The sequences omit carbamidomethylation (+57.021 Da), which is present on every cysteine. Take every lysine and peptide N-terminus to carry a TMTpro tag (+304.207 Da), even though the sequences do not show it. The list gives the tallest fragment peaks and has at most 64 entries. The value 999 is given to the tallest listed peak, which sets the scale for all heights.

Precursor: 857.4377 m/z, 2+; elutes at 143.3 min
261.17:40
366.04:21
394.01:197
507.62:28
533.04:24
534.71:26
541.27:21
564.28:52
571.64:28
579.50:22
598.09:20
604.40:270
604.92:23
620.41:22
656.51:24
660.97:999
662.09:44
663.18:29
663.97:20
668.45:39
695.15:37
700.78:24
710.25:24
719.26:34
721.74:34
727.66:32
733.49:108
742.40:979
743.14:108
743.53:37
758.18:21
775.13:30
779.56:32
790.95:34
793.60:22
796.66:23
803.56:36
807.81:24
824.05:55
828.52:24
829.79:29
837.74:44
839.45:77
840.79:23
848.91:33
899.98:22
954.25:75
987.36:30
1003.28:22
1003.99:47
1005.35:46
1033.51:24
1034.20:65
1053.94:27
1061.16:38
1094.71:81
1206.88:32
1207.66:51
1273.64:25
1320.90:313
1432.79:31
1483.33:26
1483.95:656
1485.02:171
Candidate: YSTFSGFLLYPD [50%] / YSTFSGFIIYPD [50%]
Leucine and isoleucine cannot be told apart here.
Ions assigned for the first candidate: y3 = 394.01 | y5 = 620.41 | b3 = 656.51 | b4 = 803.56 | b7 = 1094.71 | b8 = 1207.66 | b9 = 1320.90 | b10 = 1483.95 | b10 13C = 1485.02

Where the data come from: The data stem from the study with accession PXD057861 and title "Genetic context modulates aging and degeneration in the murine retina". Sample from Mus musculus. The protein sample was treated with trypsin for digestion. These are CID spectra acquired on Orbitrap Eclipse. Fragment masses are of low resolution, good to about 0.5 m/z.